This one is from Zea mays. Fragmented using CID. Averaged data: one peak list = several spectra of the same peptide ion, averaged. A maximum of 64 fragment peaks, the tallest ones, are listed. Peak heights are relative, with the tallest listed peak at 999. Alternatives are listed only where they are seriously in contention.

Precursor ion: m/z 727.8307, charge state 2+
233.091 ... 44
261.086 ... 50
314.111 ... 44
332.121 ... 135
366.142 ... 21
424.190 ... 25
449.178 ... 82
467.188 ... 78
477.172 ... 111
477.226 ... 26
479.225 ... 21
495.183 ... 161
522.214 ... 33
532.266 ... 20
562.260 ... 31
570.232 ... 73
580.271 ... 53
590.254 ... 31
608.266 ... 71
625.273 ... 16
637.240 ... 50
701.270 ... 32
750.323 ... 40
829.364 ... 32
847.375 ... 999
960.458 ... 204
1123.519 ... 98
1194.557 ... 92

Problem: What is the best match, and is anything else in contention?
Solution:
- EMAYIPLDEDMK | 0.99

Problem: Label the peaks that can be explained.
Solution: 847.38 = y7 | 960.46 = y8 | 495.18 = b4 | 332.12 = b3 | 477.17 = b4-H2O | 1123.52 = y9 | 1194.56 = y10 | 467.19 = a4 | 570.23 = int(PLDED) | 608.27 = b5 | 580.27 = a5 | 637.24 = y5 | 261.09 = b2 | 233.09 = a2 | 314.11 = b3-H2O | 750.32 = y6 | 522.21 = y4 | 701.27 = int(PLDEDM) | 829.36 = y7-H2O | 562.26 = y9++ | 590.25 = b5-H2O | 424.19 = y7++ | 479.23 = int(MAYI) | 366.14 = int(MAY)

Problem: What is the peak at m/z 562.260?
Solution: At m/z 562.260 the ion is y9++, which denotes the last 9 residues (YIPLDEDMK), charge 2+.

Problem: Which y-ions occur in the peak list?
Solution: y4, y5, y6, y7, y8, y9 and y10.